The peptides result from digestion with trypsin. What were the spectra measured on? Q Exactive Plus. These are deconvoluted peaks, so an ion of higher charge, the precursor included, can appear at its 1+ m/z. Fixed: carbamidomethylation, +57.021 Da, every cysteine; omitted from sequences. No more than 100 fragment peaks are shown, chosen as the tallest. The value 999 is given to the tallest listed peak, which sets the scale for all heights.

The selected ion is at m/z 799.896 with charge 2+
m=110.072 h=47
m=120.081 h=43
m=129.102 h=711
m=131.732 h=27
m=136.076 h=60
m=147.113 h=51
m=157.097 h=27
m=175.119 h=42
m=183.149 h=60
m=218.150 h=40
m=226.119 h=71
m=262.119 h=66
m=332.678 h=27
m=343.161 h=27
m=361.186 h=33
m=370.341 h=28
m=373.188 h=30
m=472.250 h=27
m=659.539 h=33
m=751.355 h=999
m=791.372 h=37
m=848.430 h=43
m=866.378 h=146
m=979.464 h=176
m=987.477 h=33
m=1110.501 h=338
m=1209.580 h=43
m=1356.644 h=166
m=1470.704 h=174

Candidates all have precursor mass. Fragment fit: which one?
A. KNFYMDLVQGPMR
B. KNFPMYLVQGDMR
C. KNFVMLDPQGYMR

C, namely KNFVMLDPQGYMR.

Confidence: 99%
Peak annotations:
  175.119 y1
  751.355 y6
  866.378 y7
  979.464 y8
  1110.501 y9
  1209.580 y10
  1356.644 y11
  1470.704 y12
  848.430 b7
  226.119 b2-17
  373.188 b3-17
  472.250 b4-17
  791.372 precursor-17^2
  262.119 internal NF
  361.186 internal NFV
  120.081 imm(F)
  136.076 imm(Y)